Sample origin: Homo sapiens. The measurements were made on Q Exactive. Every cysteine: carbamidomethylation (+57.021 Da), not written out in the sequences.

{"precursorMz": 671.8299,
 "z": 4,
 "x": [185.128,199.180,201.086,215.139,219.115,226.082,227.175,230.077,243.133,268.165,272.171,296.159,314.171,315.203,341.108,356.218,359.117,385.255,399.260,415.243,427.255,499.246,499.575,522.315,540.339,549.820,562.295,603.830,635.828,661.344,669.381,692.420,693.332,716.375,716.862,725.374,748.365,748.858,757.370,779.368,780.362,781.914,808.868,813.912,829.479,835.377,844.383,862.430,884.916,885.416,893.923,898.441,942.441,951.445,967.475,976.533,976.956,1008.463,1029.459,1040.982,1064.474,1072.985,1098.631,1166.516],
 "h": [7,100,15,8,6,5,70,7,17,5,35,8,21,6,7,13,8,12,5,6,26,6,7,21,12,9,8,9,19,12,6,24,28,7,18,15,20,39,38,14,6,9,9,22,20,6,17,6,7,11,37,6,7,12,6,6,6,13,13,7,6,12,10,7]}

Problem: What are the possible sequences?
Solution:
  ILEAIENDCIQDFM[Oxidation]FHGIHLPR (prob. 0.99)

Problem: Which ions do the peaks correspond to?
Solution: 272.171 (y2) | 385.255 (y3) | 522.315 (y4) | 692.420 (y6) | 829.479 (y7) | 415.243 (y7 2+) | 562.295 (y9 2+) | 635.828 (y10 2+) | 757.370 (y12 2+) | 813.912 (y13 2+) | 893.923 (y14 2+) | 951.445 (y15 2+) | 1008.463 (y16 2+) | 1072.985 (y17 2+) | 227.175 (b2) | 356.218 (b3) | 427.255 (b4) | 540.339 (b5) | 669.381 (b6) | 603.830 (y10-CH4SO 2+) | 725.374 (y12-CH4SO 2+) | 748.365 (y12-H2O 2+) | 748.858 (y12-NH3 2+) | 781.914 (y13-CH4SO 2+) | 884.916 (y14-H2O 2+) | 885.416 (y14-NH3 2+) | 942.441 (y15-H2O 2+) | 1040.982 (y17-CH4SO 2+) | 1064.474 (y17-NH3 2+) | 199.180 (a2) | 399.260 (a4) | 185.128 (AI internal) | 201.086 (EA internal) | 215.139 (LE-CO internal) | 230.077 (ND internal) | 243.133 (LE internal) | 296.159 (LEA-H2O internal) | 314.171 (LEA internal) | 341.108 (END-H2O internal) | 359.117 (END internal)